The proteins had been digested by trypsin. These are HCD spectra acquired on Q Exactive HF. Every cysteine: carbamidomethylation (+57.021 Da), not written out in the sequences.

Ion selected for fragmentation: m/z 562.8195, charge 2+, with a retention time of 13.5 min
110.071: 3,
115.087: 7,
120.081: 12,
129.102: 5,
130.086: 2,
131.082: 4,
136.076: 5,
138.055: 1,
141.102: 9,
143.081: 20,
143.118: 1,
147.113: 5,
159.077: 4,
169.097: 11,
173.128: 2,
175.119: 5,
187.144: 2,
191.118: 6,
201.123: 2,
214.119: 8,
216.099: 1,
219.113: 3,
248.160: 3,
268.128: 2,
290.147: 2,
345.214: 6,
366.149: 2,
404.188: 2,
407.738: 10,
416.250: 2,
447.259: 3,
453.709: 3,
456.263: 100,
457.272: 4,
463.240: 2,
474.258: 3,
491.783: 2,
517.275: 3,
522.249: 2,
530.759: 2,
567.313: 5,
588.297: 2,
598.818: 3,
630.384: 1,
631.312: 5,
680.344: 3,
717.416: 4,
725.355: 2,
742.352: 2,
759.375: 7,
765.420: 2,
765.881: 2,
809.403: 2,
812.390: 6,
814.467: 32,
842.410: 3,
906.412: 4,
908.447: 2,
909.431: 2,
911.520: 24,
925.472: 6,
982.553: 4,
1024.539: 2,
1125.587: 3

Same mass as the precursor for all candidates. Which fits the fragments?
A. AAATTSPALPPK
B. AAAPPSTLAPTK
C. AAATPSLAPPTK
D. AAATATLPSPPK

Choice B, AAAPPSTLAPTK.

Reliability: 0.99
Peaks accounted for:
* 147.113 = y1
* 248.160 = y2
* 345.214 = y3
* 416.250 = y4
* 630.384 = y6
* 717.416 = y7
* 814.467 = y8
* 407.738 = y8^2
* 911.520 = y9
* 456.263 = y9^2
* 982.553 = y10
* 491.783 = y10^2
* 143.081 = b2
* 214.119 = b3
* 129.102 = y1-H2O
* 130.086 = y1-NH3
* 447.259 = y9-H2O^2
* 115.087 = a2
* 141.102 = internal AP-CO
* 169.097 = internal AP
* 567.313 = internal PPSTLA
Probably mixed in: FAM[Oxidation]QNLNDR [z=2] - y1 175.119, b2 219.113, y2 290.147, b3 366.149, y3 404.188, y4 517.275, y5 631.312, y6 759.375, y7 906.412